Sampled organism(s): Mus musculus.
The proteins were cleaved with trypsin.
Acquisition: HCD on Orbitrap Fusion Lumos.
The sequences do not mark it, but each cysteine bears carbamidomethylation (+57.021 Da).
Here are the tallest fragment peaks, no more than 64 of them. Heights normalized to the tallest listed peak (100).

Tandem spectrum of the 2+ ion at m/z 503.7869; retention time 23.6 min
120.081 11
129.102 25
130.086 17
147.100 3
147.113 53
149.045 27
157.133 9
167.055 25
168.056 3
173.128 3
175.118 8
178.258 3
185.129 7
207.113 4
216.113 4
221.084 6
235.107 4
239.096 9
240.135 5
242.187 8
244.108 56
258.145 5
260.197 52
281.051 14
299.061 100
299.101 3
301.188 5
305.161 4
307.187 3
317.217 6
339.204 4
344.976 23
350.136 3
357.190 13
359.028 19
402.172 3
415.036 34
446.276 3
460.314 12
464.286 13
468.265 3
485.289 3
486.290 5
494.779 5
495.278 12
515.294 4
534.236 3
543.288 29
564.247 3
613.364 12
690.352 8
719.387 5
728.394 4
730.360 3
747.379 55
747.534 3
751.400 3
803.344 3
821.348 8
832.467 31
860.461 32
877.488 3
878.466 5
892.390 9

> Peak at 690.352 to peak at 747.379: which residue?
A gap of 57.027 fits glycine (G), residue mass 57.021.

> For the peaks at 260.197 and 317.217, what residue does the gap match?
For a gap of 57.020, the match is glycine (G), with residue mass 57.021.

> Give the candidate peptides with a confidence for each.
* RVASEFGLK [99%]

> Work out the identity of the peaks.
120.081,imm. F
129.102,y1-18
130.086,y1-17
147.113,y1
240.135,internal VAS-18
242.187,y2-18
258.145,internal VAS
260.197,y2
317.217,y3
446.276,y4-18
464.286,y4
494.779,precursor-18^2+
495.278,precursor-17^2+
515.294,a5
543.288,b5
690.352,b6
719.387,a7
747.379,b7
751.400,y7
832.467,a8
860.461,b8

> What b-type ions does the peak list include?
b5, b6, b7 and b8.

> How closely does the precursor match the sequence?
From the calculated m/z, 503.7876, an error of -1.5 ppm follows.

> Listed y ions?
y1, y2, y3, y4 and y7.